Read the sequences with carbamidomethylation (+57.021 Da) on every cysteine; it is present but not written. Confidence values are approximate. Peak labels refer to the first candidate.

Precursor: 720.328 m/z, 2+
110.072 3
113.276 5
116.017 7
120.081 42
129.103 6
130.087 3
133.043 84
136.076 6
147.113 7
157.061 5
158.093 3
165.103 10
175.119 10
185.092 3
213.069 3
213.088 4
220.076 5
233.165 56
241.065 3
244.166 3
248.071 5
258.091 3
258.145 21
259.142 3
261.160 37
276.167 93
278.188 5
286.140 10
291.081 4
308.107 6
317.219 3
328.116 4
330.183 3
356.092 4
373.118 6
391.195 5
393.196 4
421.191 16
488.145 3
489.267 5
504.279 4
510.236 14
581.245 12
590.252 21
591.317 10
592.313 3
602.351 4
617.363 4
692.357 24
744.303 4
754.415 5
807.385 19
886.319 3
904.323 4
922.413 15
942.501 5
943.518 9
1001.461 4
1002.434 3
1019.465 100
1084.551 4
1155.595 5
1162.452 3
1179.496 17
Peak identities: 120.081 (F immonium), 133.043 (C(cam) immonium), 158.093 (y1-NH3), 175.119 (y1), 185.092 (int PD-CO), 213.088 (int PD), 233.165 (a2), 258.091 (int CP), 259.142 (y2-NH3), 261.160 (b2), 276.167 (y2), 308.107 (int FC), 328.116 (int PDD), 373.118 (int CPD), 391.195 (y3), 393.196 (a3), 421.191 (b3), 488.145 (int CPDD), 504.279 (y4), 510.236 (y9++), 581.245 (y10-H2O++), 590.252 (y10++), 692.357 (y6), 807.385 (y7), 922.413 (y8), 1001.461 (y9-H2O), 1002.434 (y9-NH3), 1019.465 (y9), 1179.496 (y10)
Putative peptide: LFCPDDTSLDTR, probability 0.99
Calculated monoisotopic mass: 1438.6398 Da; Explained intensity: 76%; Cleavages seen: 9 of 11; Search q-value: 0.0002
Likely also present: CSCSPGWIGDGIK [z=2] - 147.113 (y1), 248.071 (b2), 317.219 (y3), 489.267 (y5), 602.351 (y6), 942.501 (y9)

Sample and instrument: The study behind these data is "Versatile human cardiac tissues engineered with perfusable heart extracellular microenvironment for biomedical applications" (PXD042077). The sample was obtained from Sus scrofa domesticus. Experimental condition: material: decellularized heart extracellular matrix hydrogel. enzyme=trypsin. MS2 spectra: HCD, acquired on Q Exactive HF.